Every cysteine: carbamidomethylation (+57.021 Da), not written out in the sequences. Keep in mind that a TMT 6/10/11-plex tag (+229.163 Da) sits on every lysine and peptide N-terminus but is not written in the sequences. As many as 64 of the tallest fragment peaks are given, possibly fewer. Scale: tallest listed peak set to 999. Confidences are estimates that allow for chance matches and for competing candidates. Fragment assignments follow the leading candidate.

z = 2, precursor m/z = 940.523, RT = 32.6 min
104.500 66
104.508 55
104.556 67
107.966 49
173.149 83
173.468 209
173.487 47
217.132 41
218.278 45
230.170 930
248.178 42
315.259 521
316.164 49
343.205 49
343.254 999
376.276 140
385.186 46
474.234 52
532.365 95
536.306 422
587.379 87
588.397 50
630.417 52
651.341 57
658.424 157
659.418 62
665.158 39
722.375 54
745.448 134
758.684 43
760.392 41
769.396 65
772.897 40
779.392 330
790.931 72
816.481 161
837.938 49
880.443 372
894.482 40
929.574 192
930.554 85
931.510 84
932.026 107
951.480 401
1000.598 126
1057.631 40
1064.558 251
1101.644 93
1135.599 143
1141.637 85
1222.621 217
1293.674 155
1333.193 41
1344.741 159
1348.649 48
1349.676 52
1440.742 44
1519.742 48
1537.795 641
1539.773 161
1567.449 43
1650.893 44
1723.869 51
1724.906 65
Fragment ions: 230.17: cleaved tag, 315.26: a1, 316.16: internal-PFA, 343.25: b1, 376.28: y1, 474.23: internal-PFASA, 536.31: y2, 587.38: b3, 630.42: a4, 651.34: y3, 658.42: b4, 722.38: y4, 745.45: b5, 760.39: y13-H2O++, 769.40: y13++, 779.39: y5, 816.48: b6, 880.44: y6, 929.57: b7, 931.51: precursor-H2O++, 932.03: precursor-NH3++, 951.48: y7, 1000.60: b8, 1064.56: y8, 1101.64: b9, 1135.60: y9, 1222.62: y10, 1293.67: y11, 1344.74: b12, 1440.74: y12, 1537.80: y13
Rank 1: LPFASALATGADCK (confidence 99%)
Theoretical neutral mass: 1879.0279 Da | Explained intensity: 78% | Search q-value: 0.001 | Neutral mass: 1879.031 Da | Residues the ladder does not order: none

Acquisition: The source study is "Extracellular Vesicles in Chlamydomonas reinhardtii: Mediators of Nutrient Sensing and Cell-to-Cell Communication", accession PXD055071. The material is from Chlamydomonas reinhardtii. Conditions of this sample: material: extracellular vesicles from culture medium. Proteins were digested with trypsin. Peptides were fragmented with HCD and the spectra were recorded on Orbitrap Fusion.